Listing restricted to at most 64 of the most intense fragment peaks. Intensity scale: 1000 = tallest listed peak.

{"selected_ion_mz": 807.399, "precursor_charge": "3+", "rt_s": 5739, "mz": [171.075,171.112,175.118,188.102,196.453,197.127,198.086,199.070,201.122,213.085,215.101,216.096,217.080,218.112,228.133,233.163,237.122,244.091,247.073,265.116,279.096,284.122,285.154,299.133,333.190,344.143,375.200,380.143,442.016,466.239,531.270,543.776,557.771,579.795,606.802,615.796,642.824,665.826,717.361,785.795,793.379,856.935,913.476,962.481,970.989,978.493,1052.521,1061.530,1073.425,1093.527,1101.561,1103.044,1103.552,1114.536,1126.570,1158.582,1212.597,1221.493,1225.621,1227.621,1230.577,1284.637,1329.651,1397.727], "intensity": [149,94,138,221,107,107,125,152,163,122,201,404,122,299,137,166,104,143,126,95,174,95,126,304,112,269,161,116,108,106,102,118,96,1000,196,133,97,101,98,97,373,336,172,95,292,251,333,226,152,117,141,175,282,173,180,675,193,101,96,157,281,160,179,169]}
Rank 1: NTTYDLVANVVHDGKPTEGAYR
Confidence: 99%
Modifications: none; Explained intensity: 40%; Cleavages seen: 12 of 21; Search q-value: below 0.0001; From protein: Ubiquitin carboxyl-terminal hydrolase 39 (USP39, A0A671UVL9); Protein positions: 429-450; Taxon: Sparus aurata; Precursor neutral mass: 2419.175 Da
Annotated peaks:
216.10	b2
793.38	y7
856.94	y16^2
1052.52	y19^2
299.13	b3-H2O
970.99	y18^2
1103.55	y20^2 M+1
1230.58	y11
978.49	y9
188.10	a2
1329.65	y12
1103.04	y20^2
1114.54	b21-H2O^2
913.48	y17^2
199.07	b2-NH3
175.12	y1
615.80	y11^2
285.15	int. VAN
198.09	b2-H2O
1093.53	y10
380.14	int. TYD
466.24	y4
962.48	y18-NH3^2

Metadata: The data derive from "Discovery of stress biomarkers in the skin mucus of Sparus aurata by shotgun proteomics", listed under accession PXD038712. Source species: Sparus aurata. Proteolysis was carried out with trypsin. Source instrument: Q Exactive.